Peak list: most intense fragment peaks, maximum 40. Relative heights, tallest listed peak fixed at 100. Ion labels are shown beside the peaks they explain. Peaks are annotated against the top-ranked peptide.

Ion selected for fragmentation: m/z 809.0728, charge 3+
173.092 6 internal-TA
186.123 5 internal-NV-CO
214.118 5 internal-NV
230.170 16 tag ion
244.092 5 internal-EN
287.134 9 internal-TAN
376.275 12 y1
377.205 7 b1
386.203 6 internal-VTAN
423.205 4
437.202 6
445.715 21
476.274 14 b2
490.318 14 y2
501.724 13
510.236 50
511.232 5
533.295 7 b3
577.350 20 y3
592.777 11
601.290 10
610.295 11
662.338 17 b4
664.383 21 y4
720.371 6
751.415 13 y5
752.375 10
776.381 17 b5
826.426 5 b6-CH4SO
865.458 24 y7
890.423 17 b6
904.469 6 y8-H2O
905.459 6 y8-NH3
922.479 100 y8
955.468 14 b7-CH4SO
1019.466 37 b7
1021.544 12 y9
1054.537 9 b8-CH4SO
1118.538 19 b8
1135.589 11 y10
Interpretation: [TMT6plex]-M[Oxidation]VGENNEVTANVGGGSSSNK[TMT6plex], probability 0.99
PTMs: a TMT 6/10/11-plex tag on the N-terminus, oxidation on M1 and a TMT 6/10/11-plex tag on K20
Mass error: +0.4 ppm
Share of listed intensity explained: 75%
Bonds covered: 17 of 19
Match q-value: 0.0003
Organism: Arabidopsis thaliana
Precursor neutral mass: 2424.197 Da
Order not fixed by the main ion series: T9-A10

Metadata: organism=Arabidopsis thaliana. Experimental condition: material: seedling. The protease here was trypsin. The fragmentation method was HCD, and the measurements were made on Q Exactive.